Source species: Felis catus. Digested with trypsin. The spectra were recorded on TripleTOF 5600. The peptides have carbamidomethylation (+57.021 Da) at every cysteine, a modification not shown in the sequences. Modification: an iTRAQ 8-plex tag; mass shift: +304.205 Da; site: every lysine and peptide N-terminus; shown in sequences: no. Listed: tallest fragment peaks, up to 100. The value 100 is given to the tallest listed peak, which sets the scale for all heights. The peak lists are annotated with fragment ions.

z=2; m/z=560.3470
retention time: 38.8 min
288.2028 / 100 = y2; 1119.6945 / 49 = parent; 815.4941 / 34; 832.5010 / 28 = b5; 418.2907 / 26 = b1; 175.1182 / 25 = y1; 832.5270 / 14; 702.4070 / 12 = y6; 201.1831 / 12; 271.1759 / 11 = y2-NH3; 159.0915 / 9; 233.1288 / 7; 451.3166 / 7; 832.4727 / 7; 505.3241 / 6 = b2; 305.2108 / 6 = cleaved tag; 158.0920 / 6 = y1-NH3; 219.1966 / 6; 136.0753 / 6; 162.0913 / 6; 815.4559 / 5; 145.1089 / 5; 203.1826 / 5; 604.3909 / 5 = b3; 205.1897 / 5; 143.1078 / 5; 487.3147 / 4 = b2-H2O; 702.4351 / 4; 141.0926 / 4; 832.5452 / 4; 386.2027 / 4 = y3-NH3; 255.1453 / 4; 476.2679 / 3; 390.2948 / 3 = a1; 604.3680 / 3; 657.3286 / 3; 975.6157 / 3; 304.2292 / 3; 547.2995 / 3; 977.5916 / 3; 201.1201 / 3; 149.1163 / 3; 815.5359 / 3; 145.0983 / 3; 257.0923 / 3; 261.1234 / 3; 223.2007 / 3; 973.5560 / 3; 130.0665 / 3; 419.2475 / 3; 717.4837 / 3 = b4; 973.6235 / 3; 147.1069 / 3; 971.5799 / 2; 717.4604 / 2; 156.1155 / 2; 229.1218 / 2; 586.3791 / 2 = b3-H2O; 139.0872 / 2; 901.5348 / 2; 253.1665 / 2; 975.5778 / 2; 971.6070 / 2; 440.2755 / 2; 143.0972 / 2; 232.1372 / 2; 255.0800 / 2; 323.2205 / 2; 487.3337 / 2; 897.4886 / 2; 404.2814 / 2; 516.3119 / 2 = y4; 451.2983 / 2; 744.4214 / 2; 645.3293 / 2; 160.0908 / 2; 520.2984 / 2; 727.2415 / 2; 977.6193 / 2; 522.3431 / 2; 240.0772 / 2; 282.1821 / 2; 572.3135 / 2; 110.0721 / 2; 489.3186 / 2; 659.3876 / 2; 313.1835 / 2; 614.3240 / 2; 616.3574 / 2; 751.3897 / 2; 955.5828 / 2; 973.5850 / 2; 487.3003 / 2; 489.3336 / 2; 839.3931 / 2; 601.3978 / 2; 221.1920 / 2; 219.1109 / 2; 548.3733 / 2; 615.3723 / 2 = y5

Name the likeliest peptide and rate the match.
LSVLDLR (90%)

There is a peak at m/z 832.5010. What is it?
m/z: 832.5010 | Ion: b5 | Description: the first 5 residues (LSVLD), charge 1+